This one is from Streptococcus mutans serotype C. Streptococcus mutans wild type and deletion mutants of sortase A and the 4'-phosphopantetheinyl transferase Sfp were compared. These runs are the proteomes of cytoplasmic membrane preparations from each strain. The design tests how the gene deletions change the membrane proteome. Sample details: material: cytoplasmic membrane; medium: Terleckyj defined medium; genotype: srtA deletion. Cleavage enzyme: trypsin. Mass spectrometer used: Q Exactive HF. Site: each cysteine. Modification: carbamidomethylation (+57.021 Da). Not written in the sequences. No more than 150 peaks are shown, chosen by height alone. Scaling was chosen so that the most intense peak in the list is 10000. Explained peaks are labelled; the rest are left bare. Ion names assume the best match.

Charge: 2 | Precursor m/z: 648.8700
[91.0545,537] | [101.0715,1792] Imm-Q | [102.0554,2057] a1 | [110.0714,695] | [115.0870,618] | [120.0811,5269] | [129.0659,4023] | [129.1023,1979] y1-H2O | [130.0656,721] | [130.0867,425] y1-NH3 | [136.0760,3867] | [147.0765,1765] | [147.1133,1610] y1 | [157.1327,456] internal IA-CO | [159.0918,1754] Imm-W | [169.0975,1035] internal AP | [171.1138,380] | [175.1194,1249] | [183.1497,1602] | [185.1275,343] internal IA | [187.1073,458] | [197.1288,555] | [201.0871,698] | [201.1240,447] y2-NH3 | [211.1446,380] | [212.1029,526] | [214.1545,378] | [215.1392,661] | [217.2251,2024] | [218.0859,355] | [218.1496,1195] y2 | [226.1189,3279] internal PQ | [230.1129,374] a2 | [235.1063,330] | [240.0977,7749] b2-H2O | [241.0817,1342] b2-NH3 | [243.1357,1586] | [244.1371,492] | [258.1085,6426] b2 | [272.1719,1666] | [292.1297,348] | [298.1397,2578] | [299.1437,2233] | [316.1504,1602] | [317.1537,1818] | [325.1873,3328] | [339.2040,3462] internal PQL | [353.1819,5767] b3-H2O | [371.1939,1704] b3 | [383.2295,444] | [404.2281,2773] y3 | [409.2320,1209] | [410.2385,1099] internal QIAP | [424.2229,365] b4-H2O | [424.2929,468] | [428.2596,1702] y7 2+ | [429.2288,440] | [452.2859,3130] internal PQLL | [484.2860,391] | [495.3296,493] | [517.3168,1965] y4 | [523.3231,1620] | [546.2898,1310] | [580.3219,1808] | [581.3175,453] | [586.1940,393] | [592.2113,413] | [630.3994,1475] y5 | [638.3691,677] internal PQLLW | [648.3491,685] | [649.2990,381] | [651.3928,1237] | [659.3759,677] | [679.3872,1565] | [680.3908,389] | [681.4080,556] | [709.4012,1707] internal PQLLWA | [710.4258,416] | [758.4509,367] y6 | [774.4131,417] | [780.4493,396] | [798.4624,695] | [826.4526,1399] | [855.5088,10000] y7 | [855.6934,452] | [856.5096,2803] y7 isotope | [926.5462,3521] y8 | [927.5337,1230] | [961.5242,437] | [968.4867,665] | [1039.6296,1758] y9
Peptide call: EQIAPQLLWAK [0.99]
Modifications: none
Calculated mass: 1295.7238 Da
Precursor mass error: +1.3 ppm
Explained intensity: 55%
Cleavages seen: 9 of 10
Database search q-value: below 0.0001
Taxon: Streptococcus mutans